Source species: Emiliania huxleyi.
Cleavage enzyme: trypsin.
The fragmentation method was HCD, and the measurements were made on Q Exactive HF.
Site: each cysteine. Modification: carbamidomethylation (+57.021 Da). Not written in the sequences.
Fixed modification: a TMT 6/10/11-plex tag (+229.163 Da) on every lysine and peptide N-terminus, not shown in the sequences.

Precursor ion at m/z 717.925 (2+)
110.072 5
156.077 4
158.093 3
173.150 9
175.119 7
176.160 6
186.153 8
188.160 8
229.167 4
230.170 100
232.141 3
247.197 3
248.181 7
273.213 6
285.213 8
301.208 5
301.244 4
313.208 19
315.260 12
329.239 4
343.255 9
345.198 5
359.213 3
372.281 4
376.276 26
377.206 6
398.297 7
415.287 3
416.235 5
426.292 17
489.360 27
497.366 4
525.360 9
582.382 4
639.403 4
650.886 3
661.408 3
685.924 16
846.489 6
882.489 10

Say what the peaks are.
230.170: cleaved tag
376.276: y1
377.206: b1
426.292: b2-CH4SO
489.360: y2
525.360: b3-CH4SO
582.382: b4-CH4SO
639.403: b5-CH4SO
661.408: y4
685.924: precursor-CH4SO++
846.489: y7
882.489: b8-CH4SO

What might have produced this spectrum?
M[Oxidation]LVGGAGDIK [confident]

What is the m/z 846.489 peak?
m/z: 846.489 | Ion: y7 | Description: the last 7 residues (GGAGDIK), charge 1+